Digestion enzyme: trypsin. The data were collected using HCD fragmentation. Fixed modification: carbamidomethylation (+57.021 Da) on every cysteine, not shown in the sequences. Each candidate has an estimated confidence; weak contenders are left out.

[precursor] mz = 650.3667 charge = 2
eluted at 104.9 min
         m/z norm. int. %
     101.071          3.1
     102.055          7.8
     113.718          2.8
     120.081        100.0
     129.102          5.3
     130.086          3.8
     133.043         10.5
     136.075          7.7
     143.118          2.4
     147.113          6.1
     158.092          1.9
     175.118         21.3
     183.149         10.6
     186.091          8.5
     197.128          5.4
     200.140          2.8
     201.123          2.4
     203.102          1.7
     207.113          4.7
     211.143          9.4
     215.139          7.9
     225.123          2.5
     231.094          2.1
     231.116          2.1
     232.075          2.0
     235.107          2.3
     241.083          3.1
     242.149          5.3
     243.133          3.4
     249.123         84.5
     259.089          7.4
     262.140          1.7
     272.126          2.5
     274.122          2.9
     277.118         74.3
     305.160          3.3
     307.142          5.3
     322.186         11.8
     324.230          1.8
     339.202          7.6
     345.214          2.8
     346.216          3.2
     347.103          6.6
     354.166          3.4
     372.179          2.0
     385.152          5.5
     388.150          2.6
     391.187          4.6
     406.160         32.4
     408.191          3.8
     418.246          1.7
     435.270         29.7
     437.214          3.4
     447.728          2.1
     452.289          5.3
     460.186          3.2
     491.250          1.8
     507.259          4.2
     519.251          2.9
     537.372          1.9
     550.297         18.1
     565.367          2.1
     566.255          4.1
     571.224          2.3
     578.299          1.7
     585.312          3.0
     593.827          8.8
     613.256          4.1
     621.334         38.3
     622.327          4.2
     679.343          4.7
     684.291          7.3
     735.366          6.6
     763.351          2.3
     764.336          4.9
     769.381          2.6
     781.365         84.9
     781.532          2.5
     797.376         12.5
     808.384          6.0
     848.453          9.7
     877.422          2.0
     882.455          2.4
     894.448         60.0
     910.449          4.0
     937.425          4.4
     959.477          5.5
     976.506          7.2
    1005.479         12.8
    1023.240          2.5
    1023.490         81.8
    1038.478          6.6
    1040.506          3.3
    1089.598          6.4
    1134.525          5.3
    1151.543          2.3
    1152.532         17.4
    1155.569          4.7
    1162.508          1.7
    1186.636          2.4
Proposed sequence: LPLQLLDVTCK
Chance of being right: 0.90
Lower-ranked matches: none in contention
Mods: only the fixed ones | Formula: C58H102N14O17S | Matched intensity: 12% | Backbone bonds with an ion: 9 of 10
Annotation:
mz,ion
183.149,a2
133.043,Imm-C(cam)
848.453,y7
211.143,b2
593.827,y10^2
976.506,y8
735.366,y6
1089.598,y9
147.113,y1
959.477,y8-NH3
307.142,y2
452.289,b4
129.102,y1-H2O
507.259,y4
408.191,y3
130.086,y1-NH3
101.071,Imm-Q
585.312,y10-NH3^2
1186.636,y10
565.367,b5
537.372,a5
324.230,b3